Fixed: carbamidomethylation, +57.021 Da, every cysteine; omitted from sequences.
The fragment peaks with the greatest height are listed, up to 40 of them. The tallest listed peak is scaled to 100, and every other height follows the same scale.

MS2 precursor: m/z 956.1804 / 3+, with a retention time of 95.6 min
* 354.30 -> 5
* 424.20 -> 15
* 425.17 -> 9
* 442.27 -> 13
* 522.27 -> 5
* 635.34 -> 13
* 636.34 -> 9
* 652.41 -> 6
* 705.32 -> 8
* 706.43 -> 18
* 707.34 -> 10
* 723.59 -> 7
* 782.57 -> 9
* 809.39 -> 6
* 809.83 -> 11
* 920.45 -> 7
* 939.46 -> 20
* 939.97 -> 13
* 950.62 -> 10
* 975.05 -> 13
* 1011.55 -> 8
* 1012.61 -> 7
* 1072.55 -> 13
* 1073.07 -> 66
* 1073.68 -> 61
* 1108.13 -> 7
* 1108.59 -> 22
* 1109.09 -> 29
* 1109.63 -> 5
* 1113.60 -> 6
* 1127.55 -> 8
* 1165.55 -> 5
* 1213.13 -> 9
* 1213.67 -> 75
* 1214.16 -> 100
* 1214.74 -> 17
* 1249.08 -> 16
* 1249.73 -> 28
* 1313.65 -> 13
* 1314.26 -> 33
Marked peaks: 782.57 is y8+; 1011.55 is y11+ +ASA; 939.46 is y19++; 1073.07 is y22++ +PVA; 1108.13 is y23++ +A; 1213.13 is y25++ +PI; 809.39 is y25+++; 1249.08 is y26++ +A; 1313.65 is y27++ +E; 442.27 is b4+; 652.41 is b6+ +PI; 723.59 is b7+ +A; 354.30 is b3-NH3+; 424.20 is b4-H2O+; 522.27 is b5-NH3+; 635.34 is b6-NH3+; 705.32 is b7-H2O+; 706.43 is b7-NH3+; 950.62 is p-H2O+++; 707.34 is b7-NH3+ isotope; 1012.61 is y11+ isotope
Sequences that fit:
* QLEAPIAPVAPVGRPEDDASAPLALAAAR | 0.90
PTMs: none
Calculated mass: 2865.5349 Da
Neutral mass: 2865.519 Da

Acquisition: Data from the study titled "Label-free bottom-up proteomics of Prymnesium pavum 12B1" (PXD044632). Organism of origin: Prymnesium parvum. Conditions of this sample: strain: 12B1; material: lyophilized cell pellet; extract: tryptic peptides (urea/SDS lysate). The proteins had been digested by trypsin. Acquired on Orbitrap Fusion with CID. Fragment m/z values are accurate only to about 0.5.